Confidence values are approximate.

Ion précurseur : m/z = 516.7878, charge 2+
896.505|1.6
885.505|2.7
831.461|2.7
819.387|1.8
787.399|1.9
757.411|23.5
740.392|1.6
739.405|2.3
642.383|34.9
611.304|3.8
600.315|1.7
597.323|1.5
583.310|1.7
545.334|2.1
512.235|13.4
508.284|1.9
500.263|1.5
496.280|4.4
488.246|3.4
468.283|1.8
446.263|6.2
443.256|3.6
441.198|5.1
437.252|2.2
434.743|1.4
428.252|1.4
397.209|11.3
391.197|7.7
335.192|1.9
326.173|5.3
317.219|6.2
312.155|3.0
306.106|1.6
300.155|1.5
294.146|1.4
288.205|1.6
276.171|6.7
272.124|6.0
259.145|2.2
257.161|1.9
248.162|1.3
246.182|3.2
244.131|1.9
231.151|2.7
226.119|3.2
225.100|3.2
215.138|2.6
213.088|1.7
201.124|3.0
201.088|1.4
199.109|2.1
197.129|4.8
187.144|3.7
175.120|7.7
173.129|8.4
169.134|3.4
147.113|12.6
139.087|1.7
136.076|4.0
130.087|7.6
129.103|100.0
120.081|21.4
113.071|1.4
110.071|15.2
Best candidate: FKDPVEAVK
Certainty: high, 99%
Modified residues: none; Formula: C48H77N11O14; Precursor mass error: -4.0 ppm; Matched intensity: 69%; Bonds covered: 8 of 8; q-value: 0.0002; Neutral mass: 1031.561 Da; Residues the ladder does not order: none
Ion assignments:
120.081  F immonium
129.103  y1-H2O
130.087  y1-NH3
147.113  y1
246.182  y2
259.145  b2-NH3
276.171  b2
300.155  internal-VEA
312.155  internal-DPV
317.219  y3
326.173  internal-PVE
391.197  b3
397.209  internal-PVEA
428.252  y4-H2O
434.743  y8-NH3²⁺
441.198  internal-DPVE
443.256  y8²⁺
446.263  y4
488.246  b4
496.280  internal-PVEAV
545.334  y5
642.383  y6
739.405  y7-H2O
757.411  y7
787.399  b7
885.505  y8

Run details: Proteins were proteolysed with trypsin. For these spectra the fragmentation method was HCD.